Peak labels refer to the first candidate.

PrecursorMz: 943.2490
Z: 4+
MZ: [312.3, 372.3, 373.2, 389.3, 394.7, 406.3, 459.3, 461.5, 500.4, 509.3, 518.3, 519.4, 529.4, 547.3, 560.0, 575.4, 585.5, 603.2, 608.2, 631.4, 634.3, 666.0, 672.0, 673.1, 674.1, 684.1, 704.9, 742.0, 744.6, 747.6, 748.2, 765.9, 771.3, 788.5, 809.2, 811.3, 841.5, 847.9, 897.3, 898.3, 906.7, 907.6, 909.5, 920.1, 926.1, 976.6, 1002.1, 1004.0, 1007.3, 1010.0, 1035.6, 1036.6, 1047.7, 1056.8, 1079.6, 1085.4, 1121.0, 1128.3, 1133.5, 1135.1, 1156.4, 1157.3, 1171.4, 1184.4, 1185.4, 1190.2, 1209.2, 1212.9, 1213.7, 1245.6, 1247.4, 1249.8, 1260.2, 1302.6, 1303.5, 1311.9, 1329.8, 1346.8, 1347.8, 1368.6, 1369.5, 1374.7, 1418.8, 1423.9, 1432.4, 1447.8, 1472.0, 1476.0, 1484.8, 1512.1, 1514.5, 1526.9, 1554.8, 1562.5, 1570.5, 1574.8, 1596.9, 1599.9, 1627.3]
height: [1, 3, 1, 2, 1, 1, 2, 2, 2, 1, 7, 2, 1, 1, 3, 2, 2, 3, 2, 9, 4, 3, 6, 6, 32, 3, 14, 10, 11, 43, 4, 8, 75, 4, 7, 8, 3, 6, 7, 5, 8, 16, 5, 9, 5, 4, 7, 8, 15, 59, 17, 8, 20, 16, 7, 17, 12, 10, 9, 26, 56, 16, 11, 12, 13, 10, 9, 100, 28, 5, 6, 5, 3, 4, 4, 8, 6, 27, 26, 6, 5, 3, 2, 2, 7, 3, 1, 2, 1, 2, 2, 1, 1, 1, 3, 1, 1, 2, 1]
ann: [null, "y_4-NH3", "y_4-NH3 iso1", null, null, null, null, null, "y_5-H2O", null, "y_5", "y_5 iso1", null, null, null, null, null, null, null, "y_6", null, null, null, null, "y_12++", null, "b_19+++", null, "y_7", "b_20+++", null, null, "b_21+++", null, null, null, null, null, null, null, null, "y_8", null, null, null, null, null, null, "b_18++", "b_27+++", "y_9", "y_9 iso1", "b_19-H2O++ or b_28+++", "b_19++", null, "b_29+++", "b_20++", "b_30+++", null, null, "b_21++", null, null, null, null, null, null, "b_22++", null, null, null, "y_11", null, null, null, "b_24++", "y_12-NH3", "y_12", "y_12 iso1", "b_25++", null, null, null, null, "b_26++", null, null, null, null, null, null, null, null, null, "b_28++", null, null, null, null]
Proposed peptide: ADFNVPLKDGEITNDNRIVQALPTIQYIIEQGGK (near certain, 99%)
Mods: none
Molecular formula: C167H269N45O54
Monoisotopic mass: 3768.9687 Da
Precursor mass error: -0.5 ppm
Bond coverage: 13 of 33
Source protein: Phosphoglycerate kinase (pgk, A6QF82)
Protein positions: 20-53
Organism: Staphylococcus aureus
Order not fixed by the main ion series: A1-I18, Q31-K34

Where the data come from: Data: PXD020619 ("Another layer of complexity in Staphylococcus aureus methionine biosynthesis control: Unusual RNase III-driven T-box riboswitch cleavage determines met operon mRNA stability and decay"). The sample under study is from Staphylococcus aureus subsp. aureus str. Newman. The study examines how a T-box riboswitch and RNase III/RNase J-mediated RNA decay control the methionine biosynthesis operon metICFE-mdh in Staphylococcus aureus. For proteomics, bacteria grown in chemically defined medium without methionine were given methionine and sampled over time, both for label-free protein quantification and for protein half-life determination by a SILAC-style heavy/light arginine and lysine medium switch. Recorded for this sample: strain: Newman; material: cells; medium: chemically defined medium without methionine; treatment: methionine addition after methionine deprivation; dose: 10 mM methionine. Enzyme used for proteolysis: trypsin. Low-resolution MS/MS; allow 0.5 m/z on fragment masses.